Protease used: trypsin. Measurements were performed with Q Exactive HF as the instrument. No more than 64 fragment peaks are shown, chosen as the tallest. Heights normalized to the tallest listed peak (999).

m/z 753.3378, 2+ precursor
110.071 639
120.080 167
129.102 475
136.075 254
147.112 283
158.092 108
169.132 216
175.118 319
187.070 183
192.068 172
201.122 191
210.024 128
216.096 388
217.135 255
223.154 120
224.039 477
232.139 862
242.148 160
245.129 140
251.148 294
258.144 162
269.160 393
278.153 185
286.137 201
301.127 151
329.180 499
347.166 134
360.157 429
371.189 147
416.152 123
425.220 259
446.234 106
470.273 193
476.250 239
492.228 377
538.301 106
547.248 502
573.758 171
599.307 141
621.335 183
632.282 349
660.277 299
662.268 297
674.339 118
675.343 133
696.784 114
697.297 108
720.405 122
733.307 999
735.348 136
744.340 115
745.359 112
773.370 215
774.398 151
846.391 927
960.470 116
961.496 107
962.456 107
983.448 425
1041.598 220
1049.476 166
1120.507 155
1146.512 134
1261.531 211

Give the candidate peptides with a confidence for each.
LMDYHLADAEDGR [0.99]

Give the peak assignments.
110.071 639 immonium H
120.080 167 n/a
129.102 475 n/a
136.075 254 immonium Y
147.112 283 n/a
158.092 108 y1-NH3
169.132 216 n/a
175.118 319 y1
187.070 183 internal AD
192.068 172 n/a
201.122 191 n/a
210.024 128 n/a
216.096 388 n/a
217.135 255 a2
223.154 120 internal HL-CO
224.039 477 n/a
232.139 862 y2
242.148 160 n/a
245.129 140 b2
251.148 294 internal HL
258.144 162 n/a
269.160 393 n/a
278.153 185 n/a
286.137 201 n/a
301.127 151 internal YH
329.180 499 n/a
347.166 134 y3
360.157 429 b3
371.189 147 internal LADA
416.152 123 internal DYH
425.220 259 n/a
446.234 106 n/a
470.273 193 n/a
476.250 239 n/a
492.228 377 y9²⁺
538.301 106 n/a
547.248 502 y5
573.758 171 y10²⁺
599.307 141 n/a
621.335 183 n/a
632.282 349 a5
660.277 299 b5
662.268 297 y6
674.339 118 n/a
675.343 133 n/a
696.784 114 n/a
697.297 108 n/a
720.405 122 n/a
733.307 999 y7
735.348 136 n/a
744.340 115 n/a
745.359 112 n/a
773.370 215 n/a
774.398 151 n/a
846.391 927 y8
960.470 116 n/a
961.496 107 n/a
962.456 107 n/a
983.448 425 y9
1041.598 220 n/a
1049.476 166 n/a
1120.507 155 n/a
1146.512 134 y10
1261.531 211 y11

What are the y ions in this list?
y1, y2, y3, y5, y6, y7, y8, y9, y10 and y11.